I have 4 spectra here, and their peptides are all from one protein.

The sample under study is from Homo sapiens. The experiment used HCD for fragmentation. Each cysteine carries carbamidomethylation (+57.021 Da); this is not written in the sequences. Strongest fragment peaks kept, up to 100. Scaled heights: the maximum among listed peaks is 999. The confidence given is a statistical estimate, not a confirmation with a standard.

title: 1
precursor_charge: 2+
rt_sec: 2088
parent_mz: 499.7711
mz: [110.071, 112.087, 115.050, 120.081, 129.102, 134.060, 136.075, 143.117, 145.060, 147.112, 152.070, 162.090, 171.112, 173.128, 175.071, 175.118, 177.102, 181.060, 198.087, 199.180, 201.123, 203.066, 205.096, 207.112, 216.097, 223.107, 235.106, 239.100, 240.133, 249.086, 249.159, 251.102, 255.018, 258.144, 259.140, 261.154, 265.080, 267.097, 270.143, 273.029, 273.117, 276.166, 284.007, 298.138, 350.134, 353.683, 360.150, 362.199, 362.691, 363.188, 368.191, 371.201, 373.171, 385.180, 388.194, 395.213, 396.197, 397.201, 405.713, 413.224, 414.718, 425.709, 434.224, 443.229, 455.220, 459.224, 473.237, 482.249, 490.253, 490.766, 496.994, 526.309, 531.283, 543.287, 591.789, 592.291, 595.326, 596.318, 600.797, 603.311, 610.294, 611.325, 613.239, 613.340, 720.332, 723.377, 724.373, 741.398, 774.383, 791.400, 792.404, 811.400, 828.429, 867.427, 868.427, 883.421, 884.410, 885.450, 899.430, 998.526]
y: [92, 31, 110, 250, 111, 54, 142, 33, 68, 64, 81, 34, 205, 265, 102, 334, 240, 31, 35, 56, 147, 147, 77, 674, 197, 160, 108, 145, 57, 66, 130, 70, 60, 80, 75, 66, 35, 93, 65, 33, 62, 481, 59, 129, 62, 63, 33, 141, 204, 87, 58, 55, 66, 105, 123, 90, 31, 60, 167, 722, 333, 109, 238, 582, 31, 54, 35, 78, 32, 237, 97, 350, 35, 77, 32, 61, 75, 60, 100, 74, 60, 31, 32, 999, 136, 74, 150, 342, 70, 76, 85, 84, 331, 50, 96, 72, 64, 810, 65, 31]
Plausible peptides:
* LGSQSLHTR (0.99)
Peak assignments:
imm. H 110.071
imm. R-NH3 112.087
a2 143.117
int GS 145.060
b2 171.112
int SL-CO 173.128
y1 175.118
int SQ-H2O 198.087
int SL 201.123
int SQ 216.097
b3-H2O 240.133
b3 258.144
y2-NH3 259.140
int GSQ 273.117
y2 276.166
int GSQS 360.150
y6-NH3^2+ 362.691
b4-H2O 368.191
y6^2+ 371.201
y3-H2O 395.213
y3-NH3 396.197
y7-H2O^2+ 405.713
y3 413.224
y7^2+ 414.718
y8-H2O^2+ 434.224
y8^2+ 443.229
b5-H2O 455.220
b5 473.237
precursor-H2O^2+ 490.766
y4 526.309
y5-H2O 595.326
y5-NH3 596.318
y5 613.340
b7 723.377
y6-NH3 724.373
y6 741.398
y7-NH3 811.400
y7 828.429
y8-NH3 868.427
y8 885.450

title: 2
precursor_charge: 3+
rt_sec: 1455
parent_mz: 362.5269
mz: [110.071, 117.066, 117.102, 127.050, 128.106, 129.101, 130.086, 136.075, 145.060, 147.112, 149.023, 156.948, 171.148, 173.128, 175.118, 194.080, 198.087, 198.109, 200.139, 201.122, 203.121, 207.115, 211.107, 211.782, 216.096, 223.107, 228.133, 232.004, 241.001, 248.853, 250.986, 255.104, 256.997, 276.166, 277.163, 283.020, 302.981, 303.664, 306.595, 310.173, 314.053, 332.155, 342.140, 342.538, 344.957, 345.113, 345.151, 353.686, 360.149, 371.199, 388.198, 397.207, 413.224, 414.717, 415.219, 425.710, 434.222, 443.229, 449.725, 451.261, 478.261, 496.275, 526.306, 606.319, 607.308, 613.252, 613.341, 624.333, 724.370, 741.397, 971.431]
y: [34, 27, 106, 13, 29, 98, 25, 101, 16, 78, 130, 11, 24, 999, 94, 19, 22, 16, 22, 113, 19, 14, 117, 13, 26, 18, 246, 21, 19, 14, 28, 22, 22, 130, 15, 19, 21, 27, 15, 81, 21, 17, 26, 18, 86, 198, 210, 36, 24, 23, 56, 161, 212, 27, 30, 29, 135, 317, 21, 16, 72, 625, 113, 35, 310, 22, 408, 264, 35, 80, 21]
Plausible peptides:
* SLGSQSLHTR (0.99)
Peak assignments:
imm. H 110.071
int GS-CO 117.066
int GS-H2O 127.050
int GS 145.060
a2 173.128
y1 175.118
int SQ-H2O 198.087
y3-H2O^2+ 198.109
b2 201.122
y3^2+ 207.115
int SQ 216.096
y2 276.166
int GSQS 360.149
y6^2+ 371.199
y3 413.224
y7^2+ 414.717
y8-H2O^2+ 434.222
y8^2+ 443.229
y4 526.306
y5 613.341
y6-NH3 724.370
y6 741.397

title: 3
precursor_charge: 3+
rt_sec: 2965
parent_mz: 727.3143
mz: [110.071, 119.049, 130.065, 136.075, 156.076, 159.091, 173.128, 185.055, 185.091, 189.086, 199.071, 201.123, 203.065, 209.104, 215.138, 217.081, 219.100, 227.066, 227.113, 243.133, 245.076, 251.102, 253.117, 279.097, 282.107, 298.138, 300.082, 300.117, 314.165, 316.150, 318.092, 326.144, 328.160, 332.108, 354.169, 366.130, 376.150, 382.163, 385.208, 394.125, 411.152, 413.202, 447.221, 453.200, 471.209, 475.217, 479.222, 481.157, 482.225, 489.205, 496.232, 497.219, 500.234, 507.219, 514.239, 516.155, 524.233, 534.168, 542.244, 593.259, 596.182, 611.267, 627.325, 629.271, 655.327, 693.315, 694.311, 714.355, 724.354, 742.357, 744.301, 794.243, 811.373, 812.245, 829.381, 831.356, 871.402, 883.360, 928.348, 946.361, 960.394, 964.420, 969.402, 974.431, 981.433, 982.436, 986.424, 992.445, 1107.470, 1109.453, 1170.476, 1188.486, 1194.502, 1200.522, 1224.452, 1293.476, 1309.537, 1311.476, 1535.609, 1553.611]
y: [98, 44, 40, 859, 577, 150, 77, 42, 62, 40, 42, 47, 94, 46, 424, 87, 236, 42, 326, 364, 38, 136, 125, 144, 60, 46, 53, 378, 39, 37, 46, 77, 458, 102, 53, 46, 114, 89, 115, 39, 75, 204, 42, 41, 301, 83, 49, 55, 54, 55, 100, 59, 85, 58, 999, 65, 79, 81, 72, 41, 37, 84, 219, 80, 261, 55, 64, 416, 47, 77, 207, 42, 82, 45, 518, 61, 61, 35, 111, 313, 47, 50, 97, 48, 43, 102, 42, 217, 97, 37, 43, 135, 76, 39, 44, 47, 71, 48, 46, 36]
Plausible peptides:
* LEPSDLSEDSDYDSIWTAH (0.99)
Peak assignments:
imm. H 110.071
imm. Y 136.075
y1 156.076
imm. W 159.091
int LS-CO 173.128
int SD-H2O 185.055
int PS 185.091
int SE-CO 189.086
int SE-H2O 199.071
int LS 201.123
int SD 203.065
y2-H2O 209.104
a2 215.138
int SE 217.081
int ED-H2O 227.066
y2 227.113
b2 243.133
int ED 245.076
int DY-CO 251.102
int DY 279.097
int PSD-H2O 282.107
int SDL-H2O 298.138
int DSD-H2O 300.082
int PSD 300.117
y5^2+ 314.165
int SDL 316.150
int DSD 318.092
y3 328.160
int SED 332.108
int SDY 366.130
int DYD 394.125
int PSDL 413.202
int DSDY 481.157
y4-H2O 496.232
int PSDLS 500.234
y4 514.239
b5-H2O 524.233
b5 542.244
y5 627.325
int PSDLSE 629.271
b6 655.327
y6 714.355
b7-H2O 724.354
b7 742.357
y7-H2O 811.373
y7 829.381
b8 871.402
y17-H2O^2+ 960.394
y17^2+ 969.402
y8-H2O 974.431
b9 986.424
y8 992.445
y9 1107.470
b11-H2O 1170.476
b11 1188.486
y10 1194.502
y11 1309.537
b14-H2O 1535.609
b14 1553.611

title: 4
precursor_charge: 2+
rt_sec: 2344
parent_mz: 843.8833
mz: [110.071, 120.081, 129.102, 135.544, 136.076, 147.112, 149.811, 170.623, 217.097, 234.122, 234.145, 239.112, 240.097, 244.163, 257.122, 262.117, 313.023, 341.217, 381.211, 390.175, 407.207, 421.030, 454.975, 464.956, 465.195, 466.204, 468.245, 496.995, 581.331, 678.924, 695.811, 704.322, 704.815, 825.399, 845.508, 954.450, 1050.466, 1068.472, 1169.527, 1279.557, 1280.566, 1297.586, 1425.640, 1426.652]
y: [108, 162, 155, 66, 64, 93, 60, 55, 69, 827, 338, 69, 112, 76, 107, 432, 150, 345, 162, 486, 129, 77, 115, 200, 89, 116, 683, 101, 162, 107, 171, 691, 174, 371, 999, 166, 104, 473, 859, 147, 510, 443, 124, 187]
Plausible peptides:
* NFQQTNEDELSFSK (0.99)
Peak assignments:
imm. F 120.081
y1-H2O 129.102
y1 147.112
a2 234.122
y2 234.145
int QQ 257.122
b2 262.117
y3 381.211
b3 390.175
y4 468.245
y5 581.331
y12-H2O^2+ 704.322
y12-NH3^2+ 704.815
y7 825.399
y8 954.450
y9-H2O 1050.466
y9 1068.472
y10 1169.527
y11-H2O 1279.557
y11-NH3 1280.566
y11 1297.586
y12 1425.640
y12 13C 1426.652

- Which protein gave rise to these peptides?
  Rho guanine nucleotide exchange factor 7 (ARHGEF7, Q14155).

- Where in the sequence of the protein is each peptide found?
  SLGSQSLHTR (156-165), LGSQSLHTR (157-165), NFQQTNEDELSFSK (194-207), LEPSDLSEDSDYDSIWTAH (765-783).

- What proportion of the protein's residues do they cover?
  43 of 803 residues covered (5%).